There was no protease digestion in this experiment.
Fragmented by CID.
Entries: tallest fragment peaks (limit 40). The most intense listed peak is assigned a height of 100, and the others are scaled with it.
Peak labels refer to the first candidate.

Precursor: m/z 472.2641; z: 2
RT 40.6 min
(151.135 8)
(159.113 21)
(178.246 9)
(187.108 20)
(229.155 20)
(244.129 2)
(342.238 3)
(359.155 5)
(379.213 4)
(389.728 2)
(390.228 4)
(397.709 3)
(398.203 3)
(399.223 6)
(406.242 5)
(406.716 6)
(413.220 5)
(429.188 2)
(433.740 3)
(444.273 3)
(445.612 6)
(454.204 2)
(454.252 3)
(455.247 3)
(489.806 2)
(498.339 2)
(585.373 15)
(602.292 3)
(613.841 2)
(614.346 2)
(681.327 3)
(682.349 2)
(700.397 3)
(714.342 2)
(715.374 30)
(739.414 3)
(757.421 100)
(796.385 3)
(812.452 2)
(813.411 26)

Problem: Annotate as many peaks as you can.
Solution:
- 159.113: a2
- 187.108: b2
- 229.155: y2
- 244.129: b3
- 342.238: y3
- 359.155: b4
- 379.213: y7++
- 397.709: b8-H2O++
- 398.203: b8-NH3++
- 406.716: b8++
- 498.339: y4
- 585.373: y5
- 602.292: b6
- 700.397: y6
- 715.374: b7
- 739.414: y7-H2O
- 757.421: y7

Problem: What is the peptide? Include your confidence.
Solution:
#1 SVGDSRLPL, 99%

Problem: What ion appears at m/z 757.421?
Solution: m/z 757.421 is y7: the last 7 residues (GDSRLPL), charge 1+.

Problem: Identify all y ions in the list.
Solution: y2, y3, y4, y5, y6 and y7.

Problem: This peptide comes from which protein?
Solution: Actin-histidine N-methyltransferase (SETD3, Q86TU7), residues 513 to 521.

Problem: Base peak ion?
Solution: The peak at m/z 757.421 comes from y7, that is, the last 7 residues (GDSRLPL), charge 1+.